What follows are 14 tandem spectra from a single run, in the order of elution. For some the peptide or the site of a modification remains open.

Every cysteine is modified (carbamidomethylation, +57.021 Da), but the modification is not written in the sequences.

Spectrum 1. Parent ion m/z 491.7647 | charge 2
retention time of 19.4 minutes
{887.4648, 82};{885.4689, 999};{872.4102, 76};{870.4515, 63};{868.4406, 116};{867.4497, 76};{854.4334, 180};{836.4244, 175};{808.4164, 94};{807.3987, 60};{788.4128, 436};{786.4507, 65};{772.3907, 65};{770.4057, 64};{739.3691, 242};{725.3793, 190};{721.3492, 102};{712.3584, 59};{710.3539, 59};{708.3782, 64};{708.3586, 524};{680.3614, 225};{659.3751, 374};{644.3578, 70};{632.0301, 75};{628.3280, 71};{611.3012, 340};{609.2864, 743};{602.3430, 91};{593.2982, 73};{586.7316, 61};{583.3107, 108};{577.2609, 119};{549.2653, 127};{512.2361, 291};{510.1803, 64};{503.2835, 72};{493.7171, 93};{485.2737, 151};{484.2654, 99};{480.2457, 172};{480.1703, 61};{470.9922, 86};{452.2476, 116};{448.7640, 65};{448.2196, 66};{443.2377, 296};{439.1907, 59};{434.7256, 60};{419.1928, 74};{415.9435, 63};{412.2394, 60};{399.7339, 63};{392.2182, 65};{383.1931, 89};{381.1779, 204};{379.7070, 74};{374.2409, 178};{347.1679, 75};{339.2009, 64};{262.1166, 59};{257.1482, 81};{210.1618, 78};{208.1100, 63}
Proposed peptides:
- PPEGVEVQK [99%]
Ions assigned: 374.2409 -> y3 | 381.1779 -> b4 | 383.1931 -> PEGV internal | 434.7256 -> y8-NH3^2 | 443.2377 -> y8^2 | 452.2476 -> a5 | 480.2457 -> b5 | 485.2737 -> y4-H2O | 503.2835 -> y4 | 512.2361 -> PEGVE internal | 609.2864 -> b6 | 611.3012 -> PEGVEV internal | 659.3751 -> y6 | 680.3614 -> a7 | 708.3586 -> b7 | 770.4057 -> y7-H2O | 788.4128 -> y7 | 808.4164 -> a8 | 836.4244 -> b8 | 868.4406 -> y8-NH3 | 885.4689 -> y8

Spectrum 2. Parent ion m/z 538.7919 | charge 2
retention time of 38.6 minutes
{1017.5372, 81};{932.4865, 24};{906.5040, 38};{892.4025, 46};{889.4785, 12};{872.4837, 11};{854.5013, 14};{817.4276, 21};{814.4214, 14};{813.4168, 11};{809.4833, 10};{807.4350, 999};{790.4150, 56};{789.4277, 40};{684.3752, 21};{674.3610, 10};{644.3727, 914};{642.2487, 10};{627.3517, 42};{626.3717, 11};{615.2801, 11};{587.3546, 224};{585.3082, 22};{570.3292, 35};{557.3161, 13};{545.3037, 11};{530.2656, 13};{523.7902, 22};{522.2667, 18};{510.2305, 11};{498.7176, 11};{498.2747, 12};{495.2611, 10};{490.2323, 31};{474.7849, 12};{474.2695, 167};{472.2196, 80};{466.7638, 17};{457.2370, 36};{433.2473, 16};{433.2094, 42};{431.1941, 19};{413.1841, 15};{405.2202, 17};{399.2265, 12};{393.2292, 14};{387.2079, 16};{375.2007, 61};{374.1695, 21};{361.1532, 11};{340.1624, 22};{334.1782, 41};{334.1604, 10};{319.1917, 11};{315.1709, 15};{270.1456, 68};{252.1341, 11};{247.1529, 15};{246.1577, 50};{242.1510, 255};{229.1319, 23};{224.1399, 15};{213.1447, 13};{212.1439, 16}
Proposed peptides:
- ST[Dehydrated]VYGLVEAR [50%]
- S[Dehydrated]TVYGLVEAR [40%]
Ions assigned, assuming the first: 229.1319 -> y2-NH3 | 242.1510 -> a3 | 246.1577 -> y2 | 252.1341 -> b3-H2O | 270.1456 -> b3 | 334.1782 -> YGL internal | 375.2007 -> y3 | 399.2265 -> GLVE internal | 433.2094 -> b4 | 433.2473 -> VYGL internal | 457.2370 -> y4-NH3 | 472.2196 -> b5-H2O | 474.2695 -> y4 | 490.2323 -> b5 | 570.3292 -> y5-NH3 | 585.3082 -> b6-H2O | 587.3546 -> y5 | 626.3717 -> y6-H2O | 627.3517 -> y6-NH3 | 644.3727 -> y6 | 684.3752 -> b7-H2O | 789.4277 -> y7-H2O | 790.4150 -> y7-NH3 | 807.4350 -> y7 | 813.4168 -> b8-H2O | 889.4785 -> y8-NH3 | 906.5040 -> y8

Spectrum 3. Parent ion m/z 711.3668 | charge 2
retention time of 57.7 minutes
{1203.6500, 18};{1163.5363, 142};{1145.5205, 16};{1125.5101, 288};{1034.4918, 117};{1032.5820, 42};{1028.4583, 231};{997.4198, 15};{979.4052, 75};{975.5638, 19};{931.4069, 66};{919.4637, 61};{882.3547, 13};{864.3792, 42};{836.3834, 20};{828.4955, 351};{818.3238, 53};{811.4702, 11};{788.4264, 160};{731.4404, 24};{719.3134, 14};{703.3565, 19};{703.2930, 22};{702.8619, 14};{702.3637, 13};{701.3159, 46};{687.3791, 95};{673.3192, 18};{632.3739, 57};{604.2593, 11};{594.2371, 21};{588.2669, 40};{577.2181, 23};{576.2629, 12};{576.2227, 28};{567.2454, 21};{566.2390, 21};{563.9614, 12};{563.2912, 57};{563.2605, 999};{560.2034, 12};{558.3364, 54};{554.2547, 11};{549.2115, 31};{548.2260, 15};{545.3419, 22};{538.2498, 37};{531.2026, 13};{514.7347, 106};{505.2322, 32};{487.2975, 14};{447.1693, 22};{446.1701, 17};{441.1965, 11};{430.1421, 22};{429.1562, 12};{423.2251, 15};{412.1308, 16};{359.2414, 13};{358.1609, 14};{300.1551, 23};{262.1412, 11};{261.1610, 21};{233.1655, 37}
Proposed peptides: unidentified

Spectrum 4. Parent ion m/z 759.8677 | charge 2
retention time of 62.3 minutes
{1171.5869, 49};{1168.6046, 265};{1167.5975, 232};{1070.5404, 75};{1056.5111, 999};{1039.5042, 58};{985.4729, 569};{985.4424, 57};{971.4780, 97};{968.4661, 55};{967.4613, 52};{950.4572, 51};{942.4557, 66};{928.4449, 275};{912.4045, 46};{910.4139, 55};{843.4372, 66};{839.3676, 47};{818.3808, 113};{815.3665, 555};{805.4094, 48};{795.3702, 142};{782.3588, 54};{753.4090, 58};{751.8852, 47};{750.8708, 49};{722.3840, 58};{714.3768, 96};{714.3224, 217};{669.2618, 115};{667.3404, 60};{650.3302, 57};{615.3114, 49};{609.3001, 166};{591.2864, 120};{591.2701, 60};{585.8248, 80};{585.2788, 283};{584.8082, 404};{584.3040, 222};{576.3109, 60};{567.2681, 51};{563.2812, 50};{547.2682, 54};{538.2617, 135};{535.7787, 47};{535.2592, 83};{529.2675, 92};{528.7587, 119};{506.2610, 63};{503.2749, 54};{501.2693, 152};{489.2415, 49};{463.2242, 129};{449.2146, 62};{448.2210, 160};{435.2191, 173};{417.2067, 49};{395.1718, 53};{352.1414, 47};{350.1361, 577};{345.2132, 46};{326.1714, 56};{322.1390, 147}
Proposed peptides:
- SDFLAGITEHWDK [75%]
Ions assigned: 322.1390 -> a3 | 350.1361 -> b3 | 448.2210 -> y3 | 463.2242 -> b4 | 528.7587 -> y9^2 | 563.2812 -> a6 | 567.2681 -> y4-H2O | 585.2788 -> y4 | 591.2701 -> b6 | 650.3302 -> y11-NH3^2 | 714.3224 -> y5 | 750.8708 -> p-H2O^2 | 805.4094 -> b8 | 815.3665 -> y6 | 928.4449 -> y7 | 967.4613 -> y8-H2O | 968.4661 -> y8-H2O+i | 985.4729 -> y8 | 1056.5111 -> y9

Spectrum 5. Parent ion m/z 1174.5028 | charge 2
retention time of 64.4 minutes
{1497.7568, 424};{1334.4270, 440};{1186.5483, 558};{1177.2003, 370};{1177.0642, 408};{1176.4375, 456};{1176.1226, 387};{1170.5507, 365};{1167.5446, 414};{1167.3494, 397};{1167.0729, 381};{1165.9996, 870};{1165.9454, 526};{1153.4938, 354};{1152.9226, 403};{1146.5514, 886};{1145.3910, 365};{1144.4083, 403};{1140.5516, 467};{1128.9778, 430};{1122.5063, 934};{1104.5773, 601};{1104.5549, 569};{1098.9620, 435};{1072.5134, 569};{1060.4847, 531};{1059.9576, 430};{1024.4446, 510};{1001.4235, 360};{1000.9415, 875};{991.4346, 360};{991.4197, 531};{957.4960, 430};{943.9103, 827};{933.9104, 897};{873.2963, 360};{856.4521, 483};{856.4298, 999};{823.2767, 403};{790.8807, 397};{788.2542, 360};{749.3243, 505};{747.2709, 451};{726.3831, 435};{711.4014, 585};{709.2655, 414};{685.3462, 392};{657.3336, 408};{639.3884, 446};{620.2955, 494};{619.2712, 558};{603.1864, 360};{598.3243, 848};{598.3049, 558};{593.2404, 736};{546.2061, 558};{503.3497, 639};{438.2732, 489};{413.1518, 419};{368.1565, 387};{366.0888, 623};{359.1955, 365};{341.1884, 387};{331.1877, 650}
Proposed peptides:
- YWDQDDEYEFTGCHLTVR[Methyl] [35%]
Ions assigned: 593.2404 -> b4 | 639.3884 -> y5 | 823.2767 -> b6 | 856.4521 -> y7 | 933.9104 -> y15-NH3^2 | 957.4960 -> y8 | 991.4197 -> y16-NH3^2 | 1104.5549 -> y9 | 1165.9996 -> p-NH3^2

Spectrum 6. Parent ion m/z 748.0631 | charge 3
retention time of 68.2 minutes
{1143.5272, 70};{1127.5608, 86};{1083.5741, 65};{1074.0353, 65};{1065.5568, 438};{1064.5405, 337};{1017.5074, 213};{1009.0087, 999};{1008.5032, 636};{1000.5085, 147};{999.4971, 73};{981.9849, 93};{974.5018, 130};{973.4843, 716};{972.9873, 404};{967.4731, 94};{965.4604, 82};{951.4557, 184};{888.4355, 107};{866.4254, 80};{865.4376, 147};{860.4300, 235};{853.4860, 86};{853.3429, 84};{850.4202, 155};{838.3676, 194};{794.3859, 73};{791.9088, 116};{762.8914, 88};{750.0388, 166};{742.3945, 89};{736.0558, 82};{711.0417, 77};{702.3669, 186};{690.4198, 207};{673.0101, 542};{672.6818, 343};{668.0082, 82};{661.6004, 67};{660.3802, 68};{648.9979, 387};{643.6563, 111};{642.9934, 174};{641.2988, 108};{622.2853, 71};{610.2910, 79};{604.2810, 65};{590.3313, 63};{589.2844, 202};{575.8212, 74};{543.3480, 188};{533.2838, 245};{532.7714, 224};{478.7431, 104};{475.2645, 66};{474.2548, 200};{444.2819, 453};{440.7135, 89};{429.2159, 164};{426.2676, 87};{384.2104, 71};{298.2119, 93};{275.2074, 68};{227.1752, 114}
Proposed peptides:
- LLAPQHSTTDLET[Dehydrated]YFVPTVK [60%]
- LLAPQHSTTDLE[Dehydrated]TYFVPTVK [30%]
Ions assigned, assuming the first: 227.1752 -> b2 | 298.2119 -> b3 | 426.2676 -> y4-H2O | 444.2819 -> y4 | 475.2645 -> b9^2 | 532.7714 -> b10^2 | 533.2838 -> y9^2 | 543.3480 -> y5 | 648.9979 -> y17^3 | 660.3802 -> b6 | 690.4198 -> y6 | 742.3945 -> p-NH3^3 | 791.9088 -> y14^2 | 850.4202 -> b15^2 | 853.4860 -> y7 | 860.4300 -> y15^2 | 972.9873 -> y17^2 | 973.4843 -> y17^2+i | 999.4971 -> y18-H2O^2 | 1008.5032 -> y18^2 | 1009.0087 -> y18^2+i | 1064.5405 -> b10 | 1065.5568 -> y9

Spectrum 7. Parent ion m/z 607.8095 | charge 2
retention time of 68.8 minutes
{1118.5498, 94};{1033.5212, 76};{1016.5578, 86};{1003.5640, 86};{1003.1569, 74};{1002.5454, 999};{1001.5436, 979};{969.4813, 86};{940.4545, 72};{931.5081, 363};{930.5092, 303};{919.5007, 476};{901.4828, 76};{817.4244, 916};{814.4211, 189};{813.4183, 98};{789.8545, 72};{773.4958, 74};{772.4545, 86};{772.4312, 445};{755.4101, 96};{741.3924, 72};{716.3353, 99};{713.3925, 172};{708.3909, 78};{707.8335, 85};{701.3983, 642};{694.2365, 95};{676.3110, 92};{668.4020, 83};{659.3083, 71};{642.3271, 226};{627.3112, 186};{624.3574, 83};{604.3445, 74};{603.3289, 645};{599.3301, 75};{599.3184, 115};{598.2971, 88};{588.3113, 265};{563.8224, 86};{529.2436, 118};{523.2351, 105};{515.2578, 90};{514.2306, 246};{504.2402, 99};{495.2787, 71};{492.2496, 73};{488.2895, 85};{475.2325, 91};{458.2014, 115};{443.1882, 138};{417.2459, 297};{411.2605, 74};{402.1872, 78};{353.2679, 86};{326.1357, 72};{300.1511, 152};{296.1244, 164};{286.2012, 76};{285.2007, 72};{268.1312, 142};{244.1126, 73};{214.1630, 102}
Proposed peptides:
- DT[Dehydrated]PFAILNDAR [40%]
- D[Dehydrated]TPFAILNDAR [25%]
- D[Dehydrated]TPFALLNDAR [25%]
Ions assigned, assuming the first: 268.1312 -> a3 | 296.1244 -> b3 | 443.1882 -> b4 | 458.2014 -> y4-NH3 | 475.2325 -> y4 | 514.2306 -> b5 | 588.3113 -> y5 | 599.3184 -> a6 | 627.3112 -> b6 | 701.3983 -> y6 | 755.4101 -> y7-NH3 | 772.4312 -> y7 | 901.4828 -> y8-H2O | 919.5007 -> y8 | 969.4813 -> b9 | 1016.5578 -> y9

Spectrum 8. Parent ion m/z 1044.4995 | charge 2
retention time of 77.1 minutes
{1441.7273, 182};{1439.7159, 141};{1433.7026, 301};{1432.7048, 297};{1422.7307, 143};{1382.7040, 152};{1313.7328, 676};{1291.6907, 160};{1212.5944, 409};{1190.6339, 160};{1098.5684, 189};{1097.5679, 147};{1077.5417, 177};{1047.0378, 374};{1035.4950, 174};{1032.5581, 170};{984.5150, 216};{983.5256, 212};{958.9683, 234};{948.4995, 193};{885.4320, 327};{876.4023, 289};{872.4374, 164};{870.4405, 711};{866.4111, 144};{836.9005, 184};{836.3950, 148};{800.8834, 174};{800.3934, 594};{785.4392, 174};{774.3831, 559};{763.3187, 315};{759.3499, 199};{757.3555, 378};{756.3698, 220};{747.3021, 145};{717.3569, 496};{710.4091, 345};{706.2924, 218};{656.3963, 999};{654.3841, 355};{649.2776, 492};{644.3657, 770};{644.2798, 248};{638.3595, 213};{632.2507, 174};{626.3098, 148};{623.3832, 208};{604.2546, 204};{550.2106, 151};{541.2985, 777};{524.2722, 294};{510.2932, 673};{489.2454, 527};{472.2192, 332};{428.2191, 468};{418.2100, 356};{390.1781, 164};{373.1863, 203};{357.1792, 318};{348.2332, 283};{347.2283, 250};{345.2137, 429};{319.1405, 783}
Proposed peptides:
- GNFVACGGLDNICSIYSLK [99%]
Ions assigned: 319.1405 -> b3 | 347.2283 -> y3 | 418.2100 -> b4 | 472.2192 -> b5-NH3 | 489.2454 -> b5 | 510.2932 -> y4 | 623.3832 -> y5 | 632.2507 -> b6-NH3 | 649.2776 -> b6 | 706.2924 -> b7 | 710.4091 -> y6 | 763.3187 -> b8 | 870.4405 -> y7 | 876.4023 -> b9 | 885.4320 -> y16^2 | 958.9683 -> y17^2 | 983.5256 -> y8 | 1035.4950 -> p-H2O^2 | 1097.5679 -> y9 | 1098.5684 -> y9+i | 1212.5944 -> y10 | 1382.7040 -> y12 | 1439.7159 -> y13

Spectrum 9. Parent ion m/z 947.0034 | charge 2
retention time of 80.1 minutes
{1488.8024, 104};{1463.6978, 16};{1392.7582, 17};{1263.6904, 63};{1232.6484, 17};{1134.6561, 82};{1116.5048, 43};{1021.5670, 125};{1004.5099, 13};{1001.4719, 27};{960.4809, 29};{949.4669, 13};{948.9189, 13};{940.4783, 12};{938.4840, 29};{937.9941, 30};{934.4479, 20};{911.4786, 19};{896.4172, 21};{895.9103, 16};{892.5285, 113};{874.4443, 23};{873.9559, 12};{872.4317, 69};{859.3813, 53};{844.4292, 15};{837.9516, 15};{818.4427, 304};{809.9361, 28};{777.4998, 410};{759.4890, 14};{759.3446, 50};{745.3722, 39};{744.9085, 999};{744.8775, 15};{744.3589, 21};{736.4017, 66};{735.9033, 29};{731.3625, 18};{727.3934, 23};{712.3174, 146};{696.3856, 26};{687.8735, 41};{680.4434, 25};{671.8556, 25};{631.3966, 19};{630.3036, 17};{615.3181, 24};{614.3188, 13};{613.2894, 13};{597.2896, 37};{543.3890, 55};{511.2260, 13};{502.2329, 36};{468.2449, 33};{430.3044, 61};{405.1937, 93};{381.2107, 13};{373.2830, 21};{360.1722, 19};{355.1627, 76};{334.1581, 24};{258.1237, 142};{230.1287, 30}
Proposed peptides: no peptide assigned

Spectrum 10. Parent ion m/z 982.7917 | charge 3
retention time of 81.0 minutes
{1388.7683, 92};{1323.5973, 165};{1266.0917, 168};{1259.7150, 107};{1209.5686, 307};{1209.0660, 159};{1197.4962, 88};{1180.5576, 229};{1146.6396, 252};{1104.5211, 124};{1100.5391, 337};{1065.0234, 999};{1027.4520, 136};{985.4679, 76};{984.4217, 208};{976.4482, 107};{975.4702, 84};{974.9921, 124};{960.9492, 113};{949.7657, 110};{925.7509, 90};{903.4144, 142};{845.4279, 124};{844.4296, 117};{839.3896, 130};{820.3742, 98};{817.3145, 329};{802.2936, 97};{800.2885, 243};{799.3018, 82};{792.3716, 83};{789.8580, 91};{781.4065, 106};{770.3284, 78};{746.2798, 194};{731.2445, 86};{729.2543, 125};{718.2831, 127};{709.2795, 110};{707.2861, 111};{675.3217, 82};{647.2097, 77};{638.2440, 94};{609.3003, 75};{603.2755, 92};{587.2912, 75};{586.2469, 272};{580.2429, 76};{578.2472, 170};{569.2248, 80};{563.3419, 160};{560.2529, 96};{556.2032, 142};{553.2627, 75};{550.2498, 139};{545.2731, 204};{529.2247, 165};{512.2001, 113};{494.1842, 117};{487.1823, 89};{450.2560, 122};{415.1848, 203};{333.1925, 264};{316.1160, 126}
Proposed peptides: no confident match

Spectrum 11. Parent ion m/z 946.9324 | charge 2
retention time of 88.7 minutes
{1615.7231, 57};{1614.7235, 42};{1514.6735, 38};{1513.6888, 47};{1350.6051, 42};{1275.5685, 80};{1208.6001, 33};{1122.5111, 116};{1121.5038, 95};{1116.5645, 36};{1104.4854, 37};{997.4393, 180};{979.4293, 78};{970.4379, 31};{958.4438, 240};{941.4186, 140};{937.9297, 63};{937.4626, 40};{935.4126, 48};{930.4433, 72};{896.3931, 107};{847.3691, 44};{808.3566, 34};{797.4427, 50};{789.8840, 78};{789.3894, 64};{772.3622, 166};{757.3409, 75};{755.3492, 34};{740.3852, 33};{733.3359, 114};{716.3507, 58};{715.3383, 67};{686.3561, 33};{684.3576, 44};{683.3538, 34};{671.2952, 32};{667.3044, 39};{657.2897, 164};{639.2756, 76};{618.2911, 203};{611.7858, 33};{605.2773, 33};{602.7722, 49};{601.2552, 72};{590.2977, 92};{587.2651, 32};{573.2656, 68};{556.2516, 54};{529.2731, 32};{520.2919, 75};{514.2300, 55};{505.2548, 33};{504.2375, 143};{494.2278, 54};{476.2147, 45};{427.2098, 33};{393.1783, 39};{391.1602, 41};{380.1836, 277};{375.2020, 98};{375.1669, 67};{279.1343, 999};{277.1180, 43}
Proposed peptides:
- NLFENPGWYTQYTPY [99%]
Ions assigned: 277.1180 -> FE internal | 279.1343 -> y2 | 375.1669 -> YTQ-H2O internal | 375.2020 -> b3 | 380.1836 -> y3 | 391.1602 -> FEN internal | 393.1783 -> YTQ internal | 494.2278 -> TQYT internal | 504.2375 -> b4 | 601.2552 -> b5-NH3 | 618.2911 -> b5 | 671.2952 -> y5 | 715.3383 -> b6 | 772.3622 -> b7 | 930.4433 -> a8 | 935.4126 -> y7 | 937.9297 -> p-H2O^2 | 941.4186 -> b8-NH3 | 958.4438 -> b8 | 1104.4854 -> b9-NH3 | 1121.5038 -> b9 | 1122.5111 -> b9+i | 1275.5685 -> y10 | 1350.6051 -> b11 | 1513.6888 -> b12 | 1614.7235 -> b13 | 1615.7231 -> b13+i

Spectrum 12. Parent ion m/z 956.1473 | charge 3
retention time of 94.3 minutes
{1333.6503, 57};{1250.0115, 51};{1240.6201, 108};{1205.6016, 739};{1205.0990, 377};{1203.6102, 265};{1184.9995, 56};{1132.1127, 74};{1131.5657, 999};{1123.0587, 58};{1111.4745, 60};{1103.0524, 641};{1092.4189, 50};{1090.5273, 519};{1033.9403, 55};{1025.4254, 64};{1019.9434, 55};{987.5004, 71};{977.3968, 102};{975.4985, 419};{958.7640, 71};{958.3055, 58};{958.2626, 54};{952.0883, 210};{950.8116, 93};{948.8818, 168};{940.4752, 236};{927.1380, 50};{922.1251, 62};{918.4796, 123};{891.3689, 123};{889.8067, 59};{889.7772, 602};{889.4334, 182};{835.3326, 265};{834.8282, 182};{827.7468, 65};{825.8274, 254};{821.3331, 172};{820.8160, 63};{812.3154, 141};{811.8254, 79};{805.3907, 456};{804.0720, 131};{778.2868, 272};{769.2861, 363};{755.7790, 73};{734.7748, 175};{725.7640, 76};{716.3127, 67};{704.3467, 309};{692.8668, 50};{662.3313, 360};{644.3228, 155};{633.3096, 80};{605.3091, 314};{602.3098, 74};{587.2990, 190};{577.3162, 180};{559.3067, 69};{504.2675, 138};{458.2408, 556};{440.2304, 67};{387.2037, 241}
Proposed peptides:
- SIWAFGPDIN[Deamidated]GPNILLDDTLSHEVNK [35%]
- SIWAFGPDINGPNILLDDTLSHEVN[Deamidated]K [10%]
- SIWAFGPDINGPN[Deamidated]ILLDDTLSHEVNK [10%]
Ions assigned, assuming the first: 387.2037 -> b3 | 440.2304 -> b4-H2O | 458.2408 -> b4 | 577.3162 -> a5 | 587.2990 -> b5-H2O | 605.3091 -> b5 | 644.3228 -> b6-H2O | 662.3313 -> b6 | 927.1380 -> y25^3 | 940.4752 -> y17^2 | 987.5004 -> b9 | 1103.0524 -> y20^2 | 1123.0587 -> y21-NH3^2 | 1131.5657 -> y21^2 | 1205.0990 -> y22^2 | 1205.6016 -> y22^2+i | 1240.6201 -> y23^2 | 1333.6503 -> y24^2

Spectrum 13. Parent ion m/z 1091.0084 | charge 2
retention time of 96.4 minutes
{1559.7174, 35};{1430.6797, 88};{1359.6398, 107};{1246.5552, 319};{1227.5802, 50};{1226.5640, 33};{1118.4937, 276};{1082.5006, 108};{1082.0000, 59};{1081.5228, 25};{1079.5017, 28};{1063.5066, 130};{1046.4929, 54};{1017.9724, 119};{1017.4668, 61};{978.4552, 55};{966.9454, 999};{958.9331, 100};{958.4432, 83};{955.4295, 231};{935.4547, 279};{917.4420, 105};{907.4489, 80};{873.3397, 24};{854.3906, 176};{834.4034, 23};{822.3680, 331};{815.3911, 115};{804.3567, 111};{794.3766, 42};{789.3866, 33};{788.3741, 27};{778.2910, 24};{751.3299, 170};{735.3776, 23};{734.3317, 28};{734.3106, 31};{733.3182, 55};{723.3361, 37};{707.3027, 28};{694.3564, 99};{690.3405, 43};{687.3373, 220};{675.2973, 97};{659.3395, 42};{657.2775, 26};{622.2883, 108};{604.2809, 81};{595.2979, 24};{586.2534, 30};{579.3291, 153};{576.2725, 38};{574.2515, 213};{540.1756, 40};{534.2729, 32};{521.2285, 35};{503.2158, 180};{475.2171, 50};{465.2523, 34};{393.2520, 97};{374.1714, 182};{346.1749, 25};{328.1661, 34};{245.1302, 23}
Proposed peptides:
- FTPFEEAIQYTCDWFVK [99%]
Ions assigned: 245.1302 -> PF internal | 328.1661 -> b3-H2O | 346.1749 -> b3 | 374.1714 -> PFE internal | 393.2520 -> y3 | 475.2171 -> TPFE internal | 503.2158 -> PFEE internal | 540.1756 -> YTCD internal | 574.2515 -> PFEEA internal | 579.3291 -> y4 | 604.2809 -> b5-H2O | 622.2883 -> b5 | 687.3373 -> PFEEAI internal | 694.3564 -> y5 | 723.3361 -> a6 | 733.3182 -> b6-H2O | 751.3299 -> b6 | 794.3766 -> a7 | 804.3567 -> b7-H2O | 822.3680 -> b7 | 854.3906 -> y6 | 917.4420 -> b8-H2O | 935.4547 -> b8 | 955.4295 -> y7 | 958.4432 -> y15-NH3^2 | 966.9454 -> y15^2 | 1017.4668 -> y16^2 | 1017.9724 -> y16^2+i | 1046.4929 -> b9-NH3 | 1063.5066 -> b9 | 1082.0000 -> p-H2O^2 | 1082.5006 -> p-NH3^2 | 1118.4937 -> y8 | 1226.5640 -> b10 | 1246.5552 -> y9 | 1359.6398 -> y10 | 1430.6797 -> y11 | 1559.7174 -> y12

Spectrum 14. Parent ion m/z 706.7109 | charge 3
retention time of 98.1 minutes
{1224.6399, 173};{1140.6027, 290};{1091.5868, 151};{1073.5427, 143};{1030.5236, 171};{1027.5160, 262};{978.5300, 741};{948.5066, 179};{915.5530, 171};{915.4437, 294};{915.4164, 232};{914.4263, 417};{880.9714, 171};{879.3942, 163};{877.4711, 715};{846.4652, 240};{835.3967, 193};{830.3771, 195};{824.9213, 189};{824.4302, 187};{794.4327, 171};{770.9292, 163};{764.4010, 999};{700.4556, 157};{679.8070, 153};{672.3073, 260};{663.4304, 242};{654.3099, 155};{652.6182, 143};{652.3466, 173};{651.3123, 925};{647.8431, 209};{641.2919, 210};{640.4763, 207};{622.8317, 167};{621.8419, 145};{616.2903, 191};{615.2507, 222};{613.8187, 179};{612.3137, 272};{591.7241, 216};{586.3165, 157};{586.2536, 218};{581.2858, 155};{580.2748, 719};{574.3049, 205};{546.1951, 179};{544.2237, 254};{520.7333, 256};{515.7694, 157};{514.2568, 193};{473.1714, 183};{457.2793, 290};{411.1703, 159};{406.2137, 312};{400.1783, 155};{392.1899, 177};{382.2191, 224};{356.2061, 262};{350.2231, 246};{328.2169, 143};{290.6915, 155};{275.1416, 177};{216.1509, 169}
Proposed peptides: no confident match

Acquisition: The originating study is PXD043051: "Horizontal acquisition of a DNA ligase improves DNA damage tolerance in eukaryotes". The sample is from Adineta vaga. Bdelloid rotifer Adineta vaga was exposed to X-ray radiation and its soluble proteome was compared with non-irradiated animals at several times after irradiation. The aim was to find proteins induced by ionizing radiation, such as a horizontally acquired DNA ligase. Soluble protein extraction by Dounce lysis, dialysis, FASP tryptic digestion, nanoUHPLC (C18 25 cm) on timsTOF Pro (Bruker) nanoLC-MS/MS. The sample: material: whole animal soluble protein extract. Proteolysis: trypsin. Spectrometer: timsTOF Pro.